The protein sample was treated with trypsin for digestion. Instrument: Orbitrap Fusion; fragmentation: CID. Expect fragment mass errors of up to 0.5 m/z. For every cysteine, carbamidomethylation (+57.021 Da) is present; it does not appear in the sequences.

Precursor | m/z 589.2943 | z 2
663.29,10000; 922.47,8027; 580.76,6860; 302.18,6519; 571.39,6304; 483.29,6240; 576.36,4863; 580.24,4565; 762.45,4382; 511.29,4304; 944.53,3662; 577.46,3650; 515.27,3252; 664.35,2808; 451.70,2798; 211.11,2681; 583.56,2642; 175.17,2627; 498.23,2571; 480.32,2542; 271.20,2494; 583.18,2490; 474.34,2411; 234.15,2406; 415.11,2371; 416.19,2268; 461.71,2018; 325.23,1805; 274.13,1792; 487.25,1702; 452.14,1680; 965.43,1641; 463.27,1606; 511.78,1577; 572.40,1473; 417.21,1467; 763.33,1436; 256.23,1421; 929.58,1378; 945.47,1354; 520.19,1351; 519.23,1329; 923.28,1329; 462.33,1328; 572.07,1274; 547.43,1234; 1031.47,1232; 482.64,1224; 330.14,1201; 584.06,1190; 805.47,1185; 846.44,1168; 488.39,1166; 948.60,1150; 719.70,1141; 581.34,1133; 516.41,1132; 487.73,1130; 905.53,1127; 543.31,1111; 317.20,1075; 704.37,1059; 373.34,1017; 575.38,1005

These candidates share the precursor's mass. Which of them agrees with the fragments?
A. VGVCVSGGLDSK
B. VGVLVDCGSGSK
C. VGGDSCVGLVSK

It is A, VGVCVSGGLDSK. b and y ions matched: 14 for A, 8 for B and 9 for C.

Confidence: 99%
Labelled peaks: 234.15 y(2); 462.33 y(4); 519.23 y(5); 576.36 y(6); 663.29 y(7); 762.45 y(8); 922.47 y(9); 461.71 y(9)^2+; 511.29 y(10)^2+; 256.23 b(3); 416.19 b(4); 515.27 b(5); 944.53 b(10); 1031.47 b(11); 487.25 a(5); 580.76 precursor-H2O^2+; 516.41 b(5) M+1; 664.35 y(7) M+1; 763.33 y(8) M+1; 923.28 y(9) M+1; 945.47 b(10) M+1